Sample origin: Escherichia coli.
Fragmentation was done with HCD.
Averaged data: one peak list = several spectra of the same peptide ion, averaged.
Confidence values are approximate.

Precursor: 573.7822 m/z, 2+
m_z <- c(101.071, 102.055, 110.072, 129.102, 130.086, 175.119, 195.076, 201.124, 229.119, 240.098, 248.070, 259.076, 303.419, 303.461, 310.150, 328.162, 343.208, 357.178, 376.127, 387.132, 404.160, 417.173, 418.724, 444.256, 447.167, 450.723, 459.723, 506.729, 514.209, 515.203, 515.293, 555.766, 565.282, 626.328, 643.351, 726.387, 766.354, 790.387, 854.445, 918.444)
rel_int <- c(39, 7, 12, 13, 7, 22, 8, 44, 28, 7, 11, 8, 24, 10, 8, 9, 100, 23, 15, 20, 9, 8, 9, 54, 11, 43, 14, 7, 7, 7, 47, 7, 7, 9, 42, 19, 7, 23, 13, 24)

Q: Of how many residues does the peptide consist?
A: It contains 10 residues.

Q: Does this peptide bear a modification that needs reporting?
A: Reportable modification: yes; oxidation on M4.

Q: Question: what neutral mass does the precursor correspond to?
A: 1145.550 Da; that is (m/z − 1.00728) times 2.

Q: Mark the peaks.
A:
101.071  imm Q
102.055  imm E
175.119  y1
201.124  a2
229.119  b2
343.208  y3
357.178  b3
404.160  internal-QM[Oxidation]Q
444.256  y4
450.723  y8-H2O++
459.723  y8++
515.293  y5
626.328  y6-NH3
643.351  y6
726.387  y7-CH4SO
790.387  y7
854.445  y8-CH4SO
918.444  y8

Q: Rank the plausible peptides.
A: VEQM[Oxidation]QATPAR, 0.99

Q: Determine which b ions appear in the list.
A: b2 and b3.

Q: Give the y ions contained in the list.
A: y1, y3, y4, y5, y6, y7 and y8.

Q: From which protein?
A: Putative oxidoreductase AegA (aegA, P37127), residues 184 to 193.

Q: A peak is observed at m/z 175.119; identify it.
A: That peak, m/z 175.119, is y1: the last residue (R), charge 1+.